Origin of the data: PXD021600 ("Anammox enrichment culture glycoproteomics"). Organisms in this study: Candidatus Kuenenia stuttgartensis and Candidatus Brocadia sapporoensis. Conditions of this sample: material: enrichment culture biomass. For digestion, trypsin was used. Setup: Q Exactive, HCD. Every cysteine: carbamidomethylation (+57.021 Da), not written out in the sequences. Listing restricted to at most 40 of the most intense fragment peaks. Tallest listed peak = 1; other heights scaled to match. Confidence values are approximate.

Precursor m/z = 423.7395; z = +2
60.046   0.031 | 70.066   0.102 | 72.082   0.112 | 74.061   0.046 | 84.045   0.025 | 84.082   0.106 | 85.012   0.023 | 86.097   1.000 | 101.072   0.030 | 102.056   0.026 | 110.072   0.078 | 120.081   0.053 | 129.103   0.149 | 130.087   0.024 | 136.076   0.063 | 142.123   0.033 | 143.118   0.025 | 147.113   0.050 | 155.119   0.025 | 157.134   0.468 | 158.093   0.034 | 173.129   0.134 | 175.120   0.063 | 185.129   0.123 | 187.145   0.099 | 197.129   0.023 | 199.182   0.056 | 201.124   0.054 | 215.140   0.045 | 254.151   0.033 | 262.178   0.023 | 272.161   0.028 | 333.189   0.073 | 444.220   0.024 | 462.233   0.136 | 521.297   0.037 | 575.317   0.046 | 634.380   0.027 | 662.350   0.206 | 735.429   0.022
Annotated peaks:
60.046  imm(S)
74.061  imm(T)
84.045  imm(E-H2O)
86.097  imm(L/I)
102.056  imm(E)
157.134  a2+
158.093  y1-NH3+
173.129  int(LS-CO)
175.120  y1+
185.129  b2+
201.124  int(LS)
254.151  b3-H2O+
272.161  b3+
333.189  y3+
444.220  y4-H2O+
462.233  y4+
575.317  y5+
662.350  y6+
Peptide matches:
1) ALSIETGR - 99%
Precursor mass error: +4.4 ppm | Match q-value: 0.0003 | Protein match: Polyribonucleotide nucleotidyltransferase (pnp, A0A2C9CGM3) | Residues: 14-21 | Order taken from the database: A1-L2, T6-G7